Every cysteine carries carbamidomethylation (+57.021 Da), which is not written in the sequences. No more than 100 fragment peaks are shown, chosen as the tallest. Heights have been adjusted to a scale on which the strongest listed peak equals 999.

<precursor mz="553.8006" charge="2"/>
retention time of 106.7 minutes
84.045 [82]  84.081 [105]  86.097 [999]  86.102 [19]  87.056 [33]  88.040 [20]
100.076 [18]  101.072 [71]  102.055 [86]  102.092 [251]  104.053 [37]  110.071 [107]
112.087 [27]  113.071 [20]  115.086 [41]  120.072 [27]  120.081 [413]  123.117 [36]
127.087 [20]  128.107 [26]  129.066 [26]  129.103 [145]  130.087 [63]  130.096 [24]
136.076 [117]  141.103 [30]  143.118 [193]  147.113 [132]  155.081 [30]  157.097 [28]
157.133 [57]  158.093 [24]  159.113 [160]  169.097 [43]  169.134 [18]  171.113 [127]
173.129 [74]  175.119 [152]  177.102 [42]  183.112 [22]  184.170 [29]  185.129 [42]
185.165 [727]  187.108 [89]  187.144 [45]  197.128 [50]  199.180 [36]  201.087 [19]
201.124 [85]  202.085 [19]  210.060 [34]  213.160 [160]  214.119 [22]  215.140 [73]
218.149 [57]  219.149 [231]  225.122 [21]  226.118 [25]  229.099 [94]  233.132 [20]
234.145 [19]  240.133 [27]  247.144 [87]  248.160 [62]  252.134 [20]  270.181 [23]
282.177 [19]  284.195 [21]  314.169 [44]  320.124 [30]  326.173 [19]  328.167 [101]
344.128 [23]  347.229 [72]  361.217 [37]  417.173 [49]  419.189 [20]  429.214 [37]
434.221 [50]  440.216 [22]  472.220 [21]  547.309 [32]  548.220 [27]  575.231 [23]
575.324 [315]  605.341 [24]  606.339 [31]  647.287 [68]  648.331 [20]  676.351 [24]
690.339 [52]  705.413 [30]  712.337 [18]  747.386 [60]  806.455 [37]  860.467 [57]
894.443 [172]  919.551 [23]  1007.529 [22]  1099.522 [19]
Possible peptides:
1. VIGFDPMVTK (0.99)
PTMs: none | Calculated mass: 1105.5842 Da | Error: +2.2 ppm | Backbone bonds with an ion: 7 of 9 | Measured neutral mass: 1105.587 Da | Order not fixed by the main ion series: F4-D5, P6-M7
Peaks accounted for: Imm-K-NH3 (84.081), Imm-L/I (86.097), Imm-D (88.040), Imm-M (104.053), Imm-F (120.081), y1-H2O (129.103), y1-NH3 (130.087), internal IG-CO (143.118), y1 (147.113), internal IG (171.113), internal VT-CO (173.129), internal VT-H2O (183.112), a2 (185.165), internal VT (201.124), b2 (213.160), internal PM (229.099), y2 (248.160), b3 (270.181), internal GFD (320.124), internal PMV (328.167), internal DPM (344.128), y3 (347.229), internal PMVT (429.214), y5 (575.324), y8 (894.443), y9 (1007.529)

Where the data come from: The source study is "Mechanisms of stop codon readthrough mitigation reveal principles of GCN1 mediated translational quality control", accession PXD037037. The study's record names Caenorhabditis elegans and Homo sapiens. The proteins were cleaved with trypsin. These are HCD spectra acquired on Q Exactive HF.